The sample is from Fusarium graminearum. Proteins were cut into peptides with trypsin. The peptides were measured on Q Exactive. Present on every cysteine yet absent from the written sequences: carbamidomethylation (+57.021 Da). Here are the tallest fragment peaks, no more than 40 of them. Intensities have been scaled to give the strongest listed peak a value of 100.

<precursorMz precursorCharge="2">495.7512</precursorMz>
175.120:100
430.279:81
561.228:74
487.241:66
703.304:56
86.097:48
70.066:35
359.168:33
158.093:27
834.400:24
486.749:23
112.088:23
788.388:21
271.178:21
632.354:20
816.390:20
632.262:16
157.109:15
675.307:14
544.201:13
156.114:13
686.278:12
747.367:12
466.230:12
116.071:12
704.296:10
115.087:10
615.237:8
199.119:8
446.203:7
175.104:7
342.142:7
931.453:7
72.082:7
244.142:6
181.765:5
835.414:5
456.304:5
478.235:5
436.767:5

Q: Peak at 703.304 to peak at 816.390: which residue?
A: Gap 113.086: leucine or isoleucine (L/I), residue mass 113.084.

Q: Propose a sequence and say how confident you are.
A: RSDSDAALR, very strong

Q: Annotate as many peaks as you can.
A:
175.12: y1
430.28: y4
561.23: b5
487.24: precursor-NH3++
703.30: b7
86.10: imm. L/I
359.17: b3
158.09: y1-NH3
834.40: y8
486.75: precursor-H2O++
112.09: imm. R-NH3
788.39: a8
271.18: y2-NH3
816.39: b8
632.26: b6
157.11: y1-H2O
675.31: a7
544.20: b5-NH3
686.28: b7-NH3
747.37: y7
615.24: b6-NH3
446.20: b4
342.14: b3-NH3
244.14: b2

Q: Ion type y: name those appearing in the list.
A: y1, y4, y7 and y8.

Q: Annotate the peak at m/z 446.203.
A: That peak, m/z 446.203, is b4: the first 4 residues (RSDS), charge 1+.

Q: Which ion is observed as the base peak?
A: That peak, m/z 175.120, is y1: the last residue (R), charge 1+.